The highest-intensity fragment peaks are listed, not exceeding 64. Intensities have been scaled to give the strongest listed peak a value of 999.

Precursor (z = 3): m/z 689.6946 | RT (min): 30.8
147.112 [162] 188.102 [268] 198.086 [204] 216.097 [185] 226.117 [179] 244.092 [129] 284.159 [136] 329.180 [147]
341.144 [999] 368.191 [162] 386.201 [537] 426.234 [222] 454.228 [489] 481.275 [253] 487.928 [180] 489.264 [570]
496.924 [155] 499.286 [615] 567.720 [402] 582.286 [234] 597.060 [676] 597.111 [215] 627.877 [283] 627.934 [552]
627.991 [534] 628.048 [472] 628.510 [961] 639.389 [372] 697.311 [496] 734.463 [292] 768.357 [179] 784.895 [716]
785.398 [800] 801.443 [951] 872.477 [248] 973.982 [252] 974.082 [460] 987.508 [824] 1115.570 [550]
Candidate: NTIGLPQDIQDAIAQQDVK
Estimated confidence: almost certain, 99%
Mods: none; Precursor error: -1.2 ppm; Matched intensity: 59%; Bonds covered: 10 of 18; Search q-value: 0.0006; Neutral mass: 2066.062 Da
Assignments:
147.112: y1
489.264: y4
801.443: y7
872.477: y8
987.508: y9
1115.570: y10
784.895: y14^2+
216.097: b2
329.180: b3
386.201: b4
499.286: b5
198.086: b2-H2O
368.191: b4-H2O
481.275: b5-H2O
188.102: a2
341.144: int(PQD)
454.228: int(LPQD)
582.286: int(PQDIQ)
697.311: int(PQDIQD)
785.398: y14^2+ isotope

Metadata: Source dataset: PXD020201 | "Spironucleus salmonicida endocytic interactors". In terms of species, the sample is from Spironucleus salmonicida. The peptides result from digestion with trypsin. The experiment used Orbitrap Fusion Lumos as its mass spectrometer.